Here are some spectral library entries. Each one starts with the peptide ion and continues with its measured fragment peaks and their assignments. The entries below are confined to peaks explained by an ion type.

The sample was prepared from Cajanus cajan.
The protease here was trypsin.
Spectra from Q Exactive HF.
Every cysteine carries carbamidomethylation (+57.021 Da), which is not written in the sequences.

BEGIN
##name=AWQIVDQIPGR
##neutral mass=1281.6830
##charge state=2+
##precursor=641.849
peak_mz;Int.;ion
159.092;14;immonium W
175.119;17;y1
213.160;2;int(IV)
214.155;13;int(QI-28)
215.103;3;int(VD)
230.129;37;a2
232.140;3;y2
242.150;7;int(QI)
244.092;7;int(DQ)
258.124;49;b2
312.167;26;y3-17
315.146;8;int(WQ)
329.193;73;y3
343.161;10;int(VDQ)
386.182;39;b3
442.278;14;y4
456.246;8;int(QIVD)
499.266;8;b4
504.285;15;y9-18^2
553.309;11;y5-17
570.336;69;y5
668.340;2;y6-17
685.363;56;y6
784.431;100;y7
897.516;84;y8
1007.563;10;y9-18
1008.547;24;y9-17
1025.576;38;y9
END
P(correct): 0.99

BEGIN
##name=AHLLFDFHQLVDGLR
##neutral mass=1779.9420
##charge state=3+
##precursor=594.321
peak_mz;Int.;ion
158.092;6;y1-17
175.119;19;y1
181.108;25;a2
199.181;16;int(LL-28)
209.103;100;b2
223.155;9;int(HL-28)
227.176;8;int(LL)
251.150;8;int(HL)
257.140;5;int(FH-28)
263.102;3;int(FD)
266.125;6;int(HQ)
285.134;22;int(FH)
304.177;3;b3-18
322.187;46;b3
345.224;68;y3
376.186;10;int(LFD)
413.194;6;int(FHQ)
435.271;6;b4
443.224;6;y4-17
460.253;14;y4
469.265;16;y8^2
534.285;2;y9-17^2
542.799;10;y9^2
547.228;3;int(FDFH)
555.282;3;b9^2
559.318;24;y5
672.404;47;y6
673.846;6;y11^2
697.366;9;b6
721.382;2;y12-18^2
721.875;3;y12-17^2
730.391;3;y12^2
730.889;5;y12^2 M+1
782.450;9;y7-18
783.437;17;y7-17
786.927;9;y13^2
800.463;55;y7
844.435;7;b7
937.523;23;y8
1084.587;10;y9
1199.612;12;y10
1346.687;10;y11
END
P(correct): 0.99

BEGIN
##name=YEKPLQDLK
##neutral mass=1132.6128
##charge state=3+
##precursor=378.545
peak_mz;Int.;ion
130.087;12;y1-17
136.076;100;immonium Y
147.113;24;y1
183.150;12;int(PL-28)
211.144;8;int(PL)
226.155;4;int(KP)
242.150;1;int(LQ)
242.187;5;y2-18
244.093;5;int(QD)
260.197;24;y2
265.119;10;a2
293.113;1;b2
339.203;9;int(PLQ)
339.239;1;int(KPL)
357.177;7;int(LQD)
357.213;3;y6^2
375.225;6;y3
454.230;25;int(PLQD)
485.272;5;y4-18
486.256;10;y4-17
503.283;6;y4
567.314;3;parent^2
616.367;7;y5
696.391;1;y6-17
713.421;35;y6
END
P(correct): 0.99

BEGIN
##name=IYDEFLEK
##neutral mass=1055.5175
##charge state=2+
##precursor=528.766
peak_mz;Int.;ion
130.086;7;y1-17
136.076;100;immonium Y
147.113;15;y1
215.139;4;int(LE-28)
217.082;6;int(DE-28)
233.165;6;int(FL-28)
243.134;6;int(LE)
245.077;33;int(DE)
249.160;33;a2
251.103;3;int(YD-28)
258.145;17;y2-18
261.158;12;int(FL)
276.155;20;y2
277.118;7;int(EF)
277.155;4;b2
279.097;12;int(YD)
389.239;20;y3
390.202;4;int(EFL)
392.145;37;int(DEF)
408.140;18;int(YDE)
505.229;10;int(DEFL)
536.307;16;y4
555.209;11;int(YDEF)
640.298;3;a5
647.338;5;y5-18
665.351;12;y5
668.289;3;b5
780.377;44;y6
943.441;40;y7
END
P(correct): 0.99

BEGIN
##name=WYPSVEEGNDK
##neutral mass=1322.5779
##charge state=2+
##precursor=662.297
peak_mz;Int.;ion
130.086;4;y1-17
136.076;10;immonium Y
147.113;5;y1
157.097;8;int(PS-28)
159.092;13;immonium W
159.113;3;int(SV-28)
167.082;9;int(PS-18)
185.092;14;int(PS)
187.108;2;int(SV)
229.118;1;int(VE)
259.092;1;int(EE)
262.140;4;y2
266.150;8;int(PSV-18)
284.160;5;int(PSV)
322.155;65;a2
350.150;4;b2
376.183;4;y3
413.204;6;int(PSVE)
416.143;3;int(EGND)
433.204;22;y4
487.726;18;y9^2
542.246;6;int(PSVEE)
544.237;9;y5-18
562.247;24;y5
673.280;10;y6-18
691.290;25;y6
790.359;21;y7
859.382;4;y8-18
877.391;43;y8
956.432;11;y9-18
957.416;6;y9-17
974.443;100;y9
1137.505;2;y10
END
P(correct): 0.99